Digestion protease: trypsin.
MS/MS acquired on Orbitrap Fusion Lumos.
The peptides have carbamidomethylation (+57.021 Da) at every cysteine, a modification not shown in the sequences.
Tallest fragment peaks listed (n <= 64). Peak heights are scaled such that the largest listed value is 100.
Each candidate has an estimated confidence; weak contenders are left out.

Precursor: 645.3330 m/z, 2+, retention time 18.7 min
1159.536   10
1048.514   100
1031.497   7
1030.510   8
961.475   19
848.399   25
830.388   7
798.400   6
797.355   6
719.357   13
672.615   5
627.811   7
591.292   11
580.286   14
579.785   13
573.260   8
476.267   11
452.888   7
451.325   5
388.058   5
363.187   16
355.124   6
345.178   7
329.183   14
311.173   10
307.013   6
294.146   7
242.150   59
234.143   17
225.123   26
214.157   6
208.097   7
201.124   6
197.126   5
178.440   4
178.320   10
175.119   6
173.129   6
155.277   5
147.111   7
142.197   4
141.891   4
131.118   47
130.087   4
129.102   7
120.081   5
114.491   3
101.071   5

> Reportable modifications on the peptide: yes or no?
The answer is no.

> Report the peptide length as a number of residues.
A total of 11 residues.

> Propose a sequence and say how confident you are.
LQSLEQDIESK
Posterior probability: 0.99
Other contenders: nothing close

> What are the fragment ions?
101.071 -> imm(Q), 129.102 -> y1-H2O, 130.087 -> y1-NH3, 147.111 -> y1, 173.129 -> internal-SL-CO, 201.124 -> internal-SL, 214.157 -> a2, 225.123 -> b2-NH3, 234.143 -> y2, 242.150 -> b2, 311.173 -> b3-H2O, 329.183 -> b3, 345.178 -> y3-H2O, 363.187 -> y3, 476.267 -> y4, 579.785 -> y10-H2O++, 580.286 -> y10-NH3++, 591.292 -> y5, 719.357 -> y6, 797.355 -> b7-NH3, 830.388 -> y7-H2O, 848.399 -> y7, 961.475 -> y8, 1030.510 -> y9-H2O, 1031.497 -> y9-NH3, 1048.514 -> y9, 1159.536 -> y10-NH3